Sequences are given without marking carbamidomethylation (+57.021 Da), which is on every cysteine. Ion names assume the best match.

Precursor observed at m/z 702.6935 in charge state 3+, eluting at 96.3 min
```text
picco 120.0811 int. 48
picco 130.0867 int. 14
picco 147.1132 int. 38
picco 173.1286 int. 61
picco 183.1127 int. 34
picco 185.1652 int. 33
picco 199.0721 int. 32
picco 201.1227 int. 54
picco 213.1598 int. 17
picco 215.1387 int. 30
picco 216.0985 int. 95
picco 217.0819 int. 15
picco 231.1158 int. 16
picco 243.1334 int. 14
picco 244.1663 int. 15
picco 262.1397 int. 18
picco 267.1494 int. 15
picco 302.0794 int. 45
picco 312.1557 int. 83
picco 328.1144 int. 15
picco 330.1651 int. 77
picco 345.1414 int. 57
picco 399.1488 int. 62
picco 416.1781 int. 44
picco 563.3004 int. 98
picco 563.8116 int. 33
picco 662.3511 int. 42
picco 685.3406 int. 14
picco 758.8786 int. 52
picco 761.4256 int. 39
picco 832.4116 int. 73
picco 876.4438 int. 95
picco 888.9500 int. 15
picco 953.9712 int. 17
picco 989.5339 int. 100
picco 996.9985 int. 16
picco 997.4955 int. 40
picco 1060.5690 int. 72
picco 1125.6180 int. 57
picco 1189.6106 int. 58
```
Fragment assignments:
* 120.0811 = imm(F)
* 130.0867 = y1-NH3
* 147.1132 = y1
* 173.1286 = a2
* 183.1127 = b2-H2O
* 199.0721 = SE-H2O internal
* 201.1227 = b2
* 215.1387 = EI-CO internal
* 217.0819 = SE internal
* 243.1334 = EI internal
* 312.1557 = b3-H2O
* 330.1651 = b3
* 563.3004 = y10++
* 685.3406 = y12++
* 758.8786 = y13++
* 832.4116 = y14++
* 888.9500 = y15++
* 996.9985 = y17++
* 1125.6180 = y10
Peptide: LSEIFFDEPPKLDEDALK
Confidence: 0.90
Could also be: none close
Modified residues: none; Molecular formula: C97H148N20O32; Precursor error: +0.9 ppm; Explained intensity: 47%; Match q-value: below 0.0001; Taxon: Liquorilactobacillus hordei; Observed mass: 2105.059 Da; Residues whose order the peaks leave open: D7-E8, P9-L17
Probably mixed in: TNEALDVVGMLDK/2 at m/z 702.86, with b2 216.0985, y2 262.1397, b3 345.1414, b4 416.1781, y6 662.3511, y7 761.4256, y8 876.4438, y9 989.5339, y10 1060.5690, y11 1189.6106

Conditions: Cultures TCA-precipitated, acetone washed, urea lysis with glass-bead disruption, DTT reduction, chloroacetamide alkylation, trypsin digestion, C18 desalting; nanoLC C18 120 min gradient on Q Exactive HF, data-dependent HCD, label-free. Sample conditions: organism: Liquorilactobacillus hordei; strain: TMW 1.1822; material: whole culture cells; treatment: none (single culture); time: 10 hour; medium: water kefir medium. The peptides result from digestion with trypsin. Which instrument and fragmentation? Q Exactive HF and HCD.